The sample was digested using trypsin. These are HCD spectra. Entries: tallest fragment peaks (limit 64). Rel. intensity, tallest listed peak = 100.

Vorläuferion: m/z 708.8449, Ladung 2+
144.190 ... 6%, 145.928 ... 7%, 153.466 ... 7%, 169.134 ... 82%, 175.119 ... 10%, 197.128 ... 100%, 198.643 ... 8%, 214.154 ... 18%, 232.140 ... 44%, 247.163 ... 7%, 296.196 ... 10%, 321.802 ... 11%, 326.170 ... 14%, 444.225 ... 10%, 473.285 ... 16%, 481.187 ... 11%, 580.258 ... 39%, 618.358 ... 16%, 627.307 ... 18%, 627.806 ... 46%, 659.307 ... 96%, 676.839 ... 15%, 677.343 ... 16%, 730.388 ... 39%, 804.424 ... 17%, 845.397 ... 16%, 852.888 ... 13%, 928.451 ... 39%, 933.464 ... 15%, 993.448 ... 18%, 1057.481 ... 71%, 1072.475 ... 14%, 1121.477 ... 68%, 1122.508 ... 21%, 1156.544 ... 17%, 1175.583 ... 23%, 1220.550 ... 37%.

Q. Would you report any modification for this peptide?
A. Yes, it bears oxidation on M5.

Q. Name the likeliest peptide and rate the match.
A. VPVEM(+15.99)DQEQIGR
Conf.: near certain
Alternative assignments: none

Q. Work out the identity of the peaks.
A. 175.12 (y1+), 232.14 (y2+), 473.29 (y4+), 730.39 (y6+), 845.40 (y7+), 1121.48 (y9+), 1220.55 (y10+), 659.31 (y11++), 197.13 (b2+), 296.20 (b3+), 1072.48 (b9+), 928.45 (y8-CH4SO+), 1057.48 (y9-CH4SO+), 627.31 (y11-CH4SO++), 169.13 (a2+), 676.84 (precursor-CH4SO++), 326.17 (int. PVE), 677.34 (precursor-CH4SO++ M+1)

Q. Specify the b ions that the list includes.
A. b2, b3 and b9.

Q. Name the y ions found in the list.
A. y1, y2, y4, y6, y7, y9, y10 and y11.

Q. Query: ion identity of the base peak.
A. m/z 197.128 corresponds to b2+, i.e. the first 2 residues (VP), charge 1+.